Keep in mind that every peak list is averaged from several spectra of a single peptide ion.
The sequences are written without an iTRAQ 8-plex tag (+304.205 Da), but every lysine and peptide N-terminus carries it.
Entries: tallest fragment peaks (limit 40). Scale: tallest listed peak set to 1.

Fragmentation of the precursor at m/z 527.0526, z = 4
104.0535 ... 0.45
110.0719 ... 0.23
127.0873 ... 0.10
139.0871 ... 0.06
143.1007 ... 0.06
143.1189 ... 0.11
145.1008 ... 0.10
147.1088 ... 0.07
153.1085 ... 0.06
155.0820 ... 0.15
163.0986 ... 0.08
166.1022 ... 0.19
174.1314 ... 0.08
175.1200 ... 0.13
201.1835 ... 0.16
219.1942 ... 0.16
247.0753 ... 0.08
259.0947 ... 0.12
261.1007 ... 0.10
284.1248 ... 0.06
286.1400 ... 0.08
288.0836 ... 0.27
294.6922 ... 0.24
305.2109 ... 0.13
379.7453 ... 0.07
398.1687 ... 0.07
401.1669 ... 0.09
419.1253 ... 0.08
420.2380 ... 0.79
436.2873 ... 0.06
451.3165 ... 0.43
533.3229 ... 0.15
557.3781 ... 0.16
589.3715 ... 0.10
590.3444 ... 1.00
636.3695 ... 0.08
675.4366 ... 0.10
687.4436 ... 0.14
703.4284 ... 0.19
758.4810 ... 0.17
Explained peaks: y1 +K 451.3165, y2++ +H 294.6922, y3 +V 687.4436, y4 +A 758.4810, y4++ 379.7453, y5++ +L 436.2873, y9++ 636.3695, b1 +D 420.2380, b2 +I 533.3229, b3 +G 590.3444, b4 +I 703.4284, a4 675.4366, int(MD) 247.0753, int(GDL) 286.1400, int(DGD) 288.0836, int(DGDL) 401.1669, int(MDGD) 419.1253, imm. M 104.0535, imm. H 110.0719, cleaved tag 305.2109
Sequence: DIGIMDGDLLAVHK
Assignment confidence: very strong, 99%
Formula: C79[13C]14H157N23[15N]2O27S
Calculated monoisotopic mass: 2104.1812 Da
Matched intensity: 70%
From protein: LexA repressor (lexA, P0A7C2)
Residues: 122-135
Stretches of unproven order: D6-L9

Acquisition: Sample from Escherichia coli. Dissociation method: HCD.